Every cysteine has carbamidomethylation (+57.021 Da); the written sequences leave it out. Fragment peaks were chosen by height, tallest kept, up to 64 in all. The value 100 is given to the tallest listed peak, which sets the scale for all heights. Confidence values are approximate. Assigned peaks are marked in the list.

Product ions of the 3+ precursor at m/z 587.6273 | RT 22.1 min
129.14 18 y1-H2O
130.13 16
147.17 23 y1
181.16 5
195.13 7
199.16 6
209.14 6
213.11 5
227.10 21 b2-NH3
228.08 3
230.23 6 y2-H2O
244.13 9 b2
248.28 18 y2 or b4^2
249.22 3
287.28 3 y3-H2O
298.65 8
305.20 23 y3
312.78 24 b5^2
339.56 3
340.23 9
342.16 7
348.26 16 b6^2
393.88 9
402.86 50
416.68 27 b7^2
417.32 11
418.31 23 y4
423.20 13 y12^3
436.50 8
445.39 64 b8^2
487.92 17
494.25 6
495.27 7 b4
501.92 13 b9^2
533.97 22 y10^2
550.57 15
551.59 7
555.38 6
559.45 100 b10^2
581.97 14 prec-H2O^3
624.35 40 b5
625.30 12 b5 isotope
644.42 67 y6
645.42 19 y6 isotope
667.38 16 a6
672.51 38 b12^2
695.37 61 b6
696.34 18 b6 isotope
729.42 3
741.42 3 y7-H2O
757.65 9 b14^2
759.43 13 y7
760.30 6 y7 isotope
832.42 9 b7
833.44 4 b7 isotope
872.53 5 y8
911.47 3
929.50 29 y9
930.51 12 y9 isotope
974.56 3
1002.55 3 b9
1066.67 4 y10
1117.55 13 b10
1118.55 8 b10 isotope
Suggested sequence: SRHNEAHGIDPELGTK - 99%
Modified residues: none
Mass error: -0.1 ppm
Bonds covered: 12 of 15
From protein: L-lysine-epsilon aminotransferase (lat, I7FH82)
Position in protein: 150-165
Taxon: Mycolicibacterium smegmatis
Order not fixed by the main ion series: S1-R2, H3-N4, P11-E12

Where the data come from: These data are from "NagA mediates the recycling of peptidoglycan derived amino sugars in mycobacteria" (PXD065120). The sample under study is from Mycolicibacterium smegmatis. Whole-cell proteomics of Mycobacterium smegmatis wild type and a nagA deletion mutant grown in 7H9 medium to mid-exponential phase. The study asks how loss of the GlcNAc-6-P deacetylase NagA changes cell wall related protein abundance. Experimental condition: material: whole cells; medium: Middlebrook 7H9; time: mid-exponential phase (OD600 0.8); genotype: nagA deletion mutant. Proteins were proteolysed with trypsin. Instrument | Orbitrap Fusion. Low-resolution MS/MS; allow 0.5 m/z on fragment masses.